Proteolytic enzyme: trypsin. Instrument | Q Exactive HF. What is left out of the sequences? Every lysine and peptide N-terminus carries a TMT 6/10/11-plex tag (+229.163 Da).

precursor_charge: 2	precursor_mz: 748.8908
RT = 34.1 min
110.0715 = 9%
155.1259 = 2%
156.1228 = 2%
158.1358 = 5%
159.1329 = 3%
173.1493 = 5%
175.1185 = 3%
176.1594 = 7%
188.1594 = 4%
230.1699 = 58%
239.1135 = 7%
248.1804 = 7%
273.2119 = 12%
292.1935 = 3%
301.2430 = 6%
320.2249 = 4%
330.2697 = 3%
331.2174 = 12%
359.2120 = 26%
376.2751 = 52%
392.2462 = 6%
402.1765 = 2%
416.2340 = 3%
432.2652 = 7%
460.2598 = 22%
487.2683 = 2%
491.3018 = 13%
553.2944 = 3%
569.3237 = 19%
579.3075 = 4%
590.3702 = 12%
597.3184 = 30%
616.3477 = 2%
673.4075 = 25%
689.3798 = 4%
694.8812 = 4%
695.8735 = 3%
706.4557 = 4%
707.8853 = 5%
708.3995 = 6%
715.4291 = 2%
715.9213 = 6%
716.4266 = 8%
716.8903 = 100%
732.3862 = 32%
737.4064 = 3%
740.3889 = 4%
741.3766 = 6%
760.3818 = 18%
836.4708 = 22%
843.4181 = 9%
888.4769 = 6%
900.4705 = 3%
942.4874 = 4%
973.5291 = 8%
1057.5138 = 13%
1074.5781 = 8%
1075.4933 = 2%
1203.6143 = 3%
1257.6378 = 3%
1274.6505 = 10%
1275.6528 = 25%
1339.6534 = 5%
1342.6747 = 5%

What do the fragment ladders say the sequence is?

A precursor at m/z 748.8908 with charge 2+ means a neutral mass of 1495.767 Da.

y series read C-terminus first; origin at water plus a proton (19.018):
y1 376.2751: +357.2573 = K(+229.16)
y2 491.3018: +115.0267 = D
y3 590.3702: +99.0684 = V
y4 737.4064: +147.0362 = M(+15.99)
y5 900.4705: +163.0641 = Y
The gap from the last y ion to the whole peptide (MH+) is 596.30, which corresponds to a gap, not read here

b ions read from the N-terminal end; the starting point is a proton (1.007):
b1 359.2120: +358.2047 = E with the terminal +229.16
b2 460.2598: +101.0478 = T
b3 597.3184: +137.0586 = H
b4 760.3818: +163.0634 = Y

The spectrum matches ETHYM(ox)VDK, whose calculated mass is 1495.775 Da.

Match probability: 99%
Ion assignments: 110.07 (H immonium); 230.17 (tag ion); 331.22 (a1); 359.21 (b1); 376.28 (y1); 402.18 (internal THY); 432.27 (a2); 460.26 (b2); 491.30 (y2); 569.32 (a3); 579.31 (b3-H2O); 590.37 (y3); 597.32 (b3); 673.41 (y4-CH4SO); 716.89 (p-CH4SO^2+); 732.39 (a4); 737.41 (y4); 760.38 (b4); 836.47 (y5-CH4SO); 843.42 (b5-CH4SO); 900.47 (y5); 942.49 (b6-CH4SO); 973.53 (y6-CH4SO); 1057.51 (b7-CH4SO); 1074.58 (y7-CH4SO)